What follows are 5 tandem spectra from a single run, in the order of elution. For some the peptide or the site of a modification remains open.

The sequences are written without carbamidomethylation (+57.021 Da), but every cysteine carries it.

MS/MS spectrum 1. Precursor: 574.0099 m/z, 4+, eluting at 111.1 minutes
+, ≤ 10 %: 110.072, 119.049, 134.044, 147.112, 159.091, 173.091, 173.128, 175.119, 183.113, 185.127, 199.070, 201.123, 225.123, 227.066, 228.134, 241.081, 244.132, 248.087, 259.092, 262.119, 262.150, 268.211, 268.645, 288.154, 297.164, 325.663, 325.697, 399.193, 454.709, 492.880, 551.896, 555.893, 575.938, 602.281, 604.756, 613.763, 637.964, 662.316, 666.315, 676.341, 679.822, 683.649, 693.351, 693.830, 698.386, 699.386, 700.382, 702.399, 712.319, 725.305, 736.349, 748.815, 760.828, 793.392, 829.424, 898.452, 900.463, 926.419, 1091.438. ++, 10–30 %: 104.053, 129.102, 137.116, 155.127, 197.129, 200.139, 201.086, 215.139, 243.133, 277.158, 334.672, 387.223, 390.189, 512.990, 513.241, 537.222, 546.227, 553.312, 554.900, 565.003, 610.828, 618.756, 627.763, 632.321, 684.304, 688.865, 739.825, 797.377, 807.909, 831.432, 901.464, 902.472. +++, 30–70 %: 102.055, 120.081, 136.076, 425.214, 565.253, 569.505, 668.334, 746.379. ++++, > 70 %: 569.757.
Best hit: EDHGRGYFEYIEEN[+0.9840]KYSR (99%)
Bonds covered: 12 of 17
Peak labels:
| m/z | ion |
|---|---|
| 175.119 | y1 |
| 262.150 | y2 |
| 425.214 | y3 |
| 553.312 | y4 |
| 277.158 | y4^2 |
| 668.334 | y5 |
| 334.672 | y5^2 |
| 797.377 | y6 |
| 399.193 | y6^2 |
| 926.419 | y7 |
| 666.315 | y10^2 |
| 637.964 | y15^3 |
| 683.649 | y16^3 |
| 512.990 | y16^4 |
| 1091.438 | b9 |
| 546.227 | b9^2 |
| 627.763 | b10^2 |
| 684.304 | b11^2 |
| 748.815 | b12^2 |
| 268.645 | y4-NH3^2 |
| 325.663 | y5-H2O^2 |
| 390.189 | y6-H2O^2 |
| 454.709 | y7-H2O^2 |
| 227.066 | b2-H2O |
| 537.222 | b9-H2O^2 |
| 618.756 | b10-H2O^2 |
| 739.825 | b12-H2O^2 |
| 102.055 | a1 |
| 569.505 | precursor-H2O^4 |
| 569.757 | precursor-NH3^4 |
| 215.139 | internal IE-CO |
| 225.123 | internal IE-H2O |
| 241.081 | internal EE-H2O |
| 243.133 | internal IE |
| 259.092 | internal EE |
| 110.072 | imm. H |
| 120.081 | imm. F |
| 136.076 | imm. Y |
| 513.241 | y16^4+i |

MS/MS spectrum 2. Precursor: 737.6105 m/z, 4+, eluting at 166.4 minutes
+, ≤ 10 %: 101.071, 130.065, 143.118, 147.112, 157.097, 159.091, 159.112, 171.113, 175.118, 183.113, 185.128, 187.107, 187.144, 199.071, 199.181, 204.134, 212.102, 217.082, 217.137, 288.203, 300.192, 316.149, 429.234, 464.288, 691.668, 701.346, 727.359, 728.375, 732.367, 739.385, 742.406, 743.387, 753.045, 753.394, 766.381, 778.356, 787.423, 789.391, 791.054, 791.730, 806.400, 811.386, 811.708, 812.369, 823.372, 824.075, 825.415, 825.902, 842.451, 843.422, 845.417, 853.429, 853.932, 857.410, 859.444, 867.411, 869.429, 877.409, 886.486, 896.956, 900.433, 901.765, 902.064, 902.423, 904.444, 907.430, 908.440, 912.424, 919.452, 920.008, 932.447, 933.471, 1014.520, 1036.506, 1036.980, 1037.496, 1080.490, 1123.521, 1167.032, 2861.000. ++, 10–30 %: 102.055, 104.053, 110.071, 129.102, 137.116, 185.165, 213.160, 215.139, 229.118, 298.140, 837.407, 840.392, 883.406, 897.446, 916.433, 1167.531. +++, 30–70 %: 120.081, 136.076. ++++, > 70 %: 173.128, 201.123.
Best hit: SLVESVSSSPNKESN[+0.9840]EEEQVWHFLGK (50%) / SLVESVSSSPN[+0.9840]KESNEEEQVWHFLGK (40%) / SLVESVSSSPNKESNEEEQVWHFLGK at M+1 (5%)
Peak labels for the leading candidate:
| m/z | ion |
|---|---|
| 147.112 | y1 |
| 204.134 | y2 |
| 159.112 | y3^2 |
| 464.288 | y4 |
| 787.423 | y6 |
| 886.486 | y7 |
| 701.346 | y11^2 |
| 1123.521 | y19^2 |
| 1167.032 | y20^2 |
| 778.356 | y20^3 |
| 811.386 | y21^3 |
| 840.392 | y22^3 |
| 883.406 | y23^3 |
| 916.433 | y24^3 |
| 201.123 | b2 |
| 300.192 | b3 |
| 429.234 | b4 |
| 789.391 | b8 |
| 129.102 | y1-H2O |
| 187.107 | y2-NH3 |
| 183.113 | b2-H2O |
| 173.128 | a2 |
| 143.118 | internal LG-CO |
| 171.113 | internal LG |
| 185.165 | internal LV-CO |
| 199.071 | internal ES-H2O |
| 212.102 | internal PN |
| 213.160 | internal LV |
| 217.082 | internal ES |
| 229.118 | internal VE |
| 298.140 | internal VES-H2O |
| 316.149 | internal VES |
| 101.071 | imm. Q |
| 102.055 | imm. E |
| 110.071 | imm. H |
| 120.081 | imm. F |
| 159.091 | imm. W |
| 1167.531 | y20^2+i |

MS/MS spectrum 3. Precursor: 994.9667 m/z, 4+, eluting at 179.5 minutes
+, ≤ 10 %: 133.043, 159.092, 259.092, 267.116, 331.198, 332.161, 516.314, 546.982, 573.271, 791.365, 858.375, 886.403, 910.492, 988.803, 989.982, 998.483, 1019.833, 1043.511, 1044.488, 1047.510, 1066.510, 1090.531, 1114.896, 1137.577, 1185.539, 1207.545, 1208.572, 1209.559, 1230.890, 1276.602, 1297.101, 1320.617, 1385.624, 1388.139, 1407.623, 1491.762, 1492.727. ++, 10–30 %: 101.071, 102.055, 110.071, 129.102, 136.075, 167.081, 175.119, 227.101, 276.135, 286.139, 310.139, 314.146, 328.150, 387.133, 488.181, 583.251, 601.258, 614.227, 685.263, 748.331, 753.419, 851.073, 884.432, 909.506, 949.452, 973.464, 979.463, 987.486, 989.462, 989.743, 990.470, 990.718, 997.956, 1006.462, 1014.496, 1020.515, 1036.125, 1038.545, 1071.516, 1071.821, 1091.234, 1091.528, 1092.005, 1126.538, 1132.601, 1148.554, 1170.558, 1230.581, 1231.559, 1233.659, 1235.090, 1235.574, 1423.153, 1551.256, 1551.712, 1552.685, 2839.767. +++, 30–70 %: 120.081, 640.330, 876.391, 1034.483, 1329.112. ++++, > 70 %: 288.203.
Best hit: CPETLFQPSFIGMESAGIHETTYNSIM[+15.9949]KCDIDIR (99%)
Bonds covered: 16 of 33
Peak labels:
| m/z | ion |
|---|---|
| 175.119 | y1 |
| 288.203 | y2 |
| 516.314 | y4 |
| 791.365 | y6 |
| 1066.510 | y8 |
| 1006.462 | y16^2 |
| 1091.528 | y18^2 |
| 1170.558 | y20^2 |
| 1235.090 | y21^2 |
| 1329.112 | y23^2 |
| 886.403 | y23^3 |
| 1385.624 | y24^2 |
| 1034.483 | y27^3 |
| 387.133 | b3 |
| 488.181 | b4 |
| 601.258 | b5 |
| 748.331 | b6 |
| 876.391 | b7 |
| 1207.545 | b10 |
| 1320.617 | b11 |
| 997.956 | y16-NH3^2 |
| 1297.101 | y23-CH4SO^2 |
| 583.251 | b5-H2O |
| 858.375 | b7-H2O |
| 133.043 | a1 |
| 573.271 | a5 |
| 990.470 | precursor-H2O^4 |
| 990.718 | precursor-NH3^4 |
| 227.101 | internal PE |
| 276.135 | internal FQ |
| 310.139 | internal PET-H2O |
| 328.150 | internal PET |
| 332.161 | internal PSF |
| 101.071 | imm. Q |
| 102.055 | imm. E |
| 110.071 | imm. H |
| 120.081 | imm. F |
| 136.075 | imm. Y |

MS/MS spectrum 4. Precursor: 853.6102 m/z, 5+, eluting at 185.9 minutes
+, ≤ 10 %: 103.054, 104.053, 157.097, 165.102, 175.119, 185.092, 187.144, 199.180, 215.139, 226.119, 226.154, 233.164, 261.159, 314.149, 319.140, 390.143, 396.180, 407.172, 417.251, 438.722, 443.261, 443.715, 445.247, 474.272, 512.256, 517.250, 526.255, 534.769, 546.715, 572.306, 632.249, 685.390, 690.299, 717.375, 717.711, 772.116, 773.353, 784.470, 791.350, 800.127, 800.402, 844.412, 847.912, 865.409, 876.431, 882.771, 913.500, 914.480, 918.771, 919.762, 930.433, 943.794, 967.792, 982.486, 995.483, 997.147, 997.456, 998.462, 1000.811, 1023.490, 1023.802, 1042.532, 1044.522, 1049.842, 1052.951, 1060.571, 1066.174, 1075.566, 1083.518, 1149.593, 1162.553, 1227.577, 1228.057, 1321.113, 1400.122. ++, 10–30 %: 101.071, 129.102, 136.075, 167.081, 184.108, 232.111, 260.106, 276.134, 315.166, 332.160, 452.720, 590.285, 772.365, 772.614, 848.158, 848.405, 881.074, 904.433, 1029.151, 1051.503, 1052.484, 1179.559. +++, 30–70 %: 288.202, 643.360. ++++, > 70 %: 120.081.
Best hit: FRCPETLFQPSFIGMESAGIHETTYNSIMKCDIDIR (90%)
Bonds covered: 14 of 35
Peak labels:
| m/z | ion |
|---|---|
| 175.119 | y1 |
| 288.202 | y2 |
| 865.409 | y14^2 |
| 998.462 | y16^2 |
| 1083.518 | y18^2 |
| 1162.553 | y20^2 |
| 1321.113 | y23^2 |
| 881.074 | y23^3 |
| 918.771 | y24^3 |
| 967.792 | y25^3 |
| 1029.151 | y27^3 |
| 690.299 | b5 |
| 791.350 | b6 |
| 396.180 | b6^2 |
| 904.433 | b7 |
| 452.720 | b7^2 |
| 1051.503 | b8 |
| 526.255 | b8^2 |
| 1179.559 | b9 |
| 590.285 | b9^2 |
| 443.715 | b7-H2O^2 |
| 517.250 | b8-H2O^2 |
| 314.149 | internal PSF-H2O |
| 315.166 | internal NSI |
| 332.160 | internal PSF |
| 445.247 | internal PSFI |
| 101.071 | imm. Q |
| 104.053 | imm. M |
| 120.081 | imm. F |
| 136.075 | imm. Y |

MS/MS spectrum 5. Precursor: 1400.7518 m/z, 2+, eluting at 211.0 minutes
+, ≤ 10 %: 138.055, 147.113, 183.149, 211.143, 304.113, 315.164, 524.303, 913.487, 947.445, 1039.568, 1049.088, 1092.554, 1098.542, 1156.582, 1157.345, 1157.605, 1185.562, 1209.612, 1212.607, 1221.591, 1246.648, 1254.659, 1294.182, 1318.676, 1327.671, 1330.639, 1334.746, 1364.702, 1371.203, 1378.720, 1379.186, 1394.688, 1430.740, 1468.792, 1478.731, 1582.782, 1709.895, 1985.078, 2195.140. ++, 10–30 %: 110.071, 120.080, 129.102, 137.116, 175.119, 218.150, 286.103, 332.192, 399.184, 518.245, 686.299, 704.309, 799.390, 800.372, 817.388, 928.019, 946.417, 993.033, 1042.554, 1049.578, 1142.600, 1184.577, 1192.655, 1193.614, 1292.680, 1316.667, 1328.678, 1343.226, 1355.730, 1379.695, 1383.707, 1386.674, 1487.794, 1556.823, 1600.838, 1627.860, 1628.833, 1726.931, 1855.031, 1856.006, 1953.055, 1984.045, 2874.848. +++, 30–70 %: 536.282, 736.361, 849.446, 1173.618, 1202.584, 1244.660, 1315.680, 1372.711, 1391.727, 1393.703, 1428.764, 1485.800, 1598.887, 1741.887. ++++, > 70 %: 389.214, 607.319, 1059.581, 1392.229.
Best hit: DTSITGELEKQLLQANPILEAFGNAK (99%)
Bonds covered: 22 of 25
Peak labels:
| m/z | ion |
|---|---|
| 147.113 | y1 |
| 218.150 | y2 |
| 332.192 | y3 |
| 389.214 | y4 |
| 536.282 | y5 |
| 607.319 | y6 |
| 736.361 | y7 |
| 849.446 | y8 |
| 1059.581 | y10 |
| 1173.618 | y11 |
| 1244.660 | y12 |
| 1372.711 | y13 |
| 1485.800 | y14 |
| 1598.887 | y15 |
| 1726.931 | y16 |
| 1855.031 | y17 |
| 928.019 | y17^2 |
| 1049.088 | y19^2 |
| 1192.655 | y22^2 |
| 1343.226 | y25^2 |
| 304.113 | b3 |
| 518.245 | b5 |
| 704.309 | b7 |
| 817.388 | b8 |
| 1202.584 | b11 |
| 1315.680 | b12 |
| 1428.764 | b13 |
| 1556.823 | b14 |
| 1627.860 | b15 |
| 1741.887 | b16 |
| 1327.671 | b25^2 |
| 129.102 | y1-H2O |
| 315.164 | y3-NH3 |
| 1042.554 | y10-NH3 |
| 1468.792 | y14-NH3 |
| 286.103 | b3-H2O |
| 399.184 | b4-H2O |
| 686.299 | b7-H2O |
| 799.390 | b8-H2O |
| 1184.577 | b11-H2O |
| 1185.562 | b11-NH3 |
| 1318.676 | b25-H2O^2 |
| 1391.727 | precursor-H2O^2 |
| 1392.229 | precursor-NH3^2 |
| 183.149 | internal PI-CO |
| 211.143 | internal PI |
| 524.303 | internal PILEA |
| 120.080 | imm. F |

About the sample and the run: organism=Homo sapiens. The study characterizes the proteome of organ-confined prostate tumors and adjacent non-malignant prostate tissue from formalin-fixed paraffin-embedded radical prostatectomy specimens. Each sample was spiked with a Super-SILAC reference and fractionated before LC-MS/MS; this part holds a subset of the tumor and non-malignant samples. Sample details: material: prostate tissue (FFPE radical prostatectomy); extract: whole cell protein extract, SAX fractionated; method: Super-SILAC spike-in reference, Q Exactive. Digested with trypsin. The peptide ions were fragmented by HCD.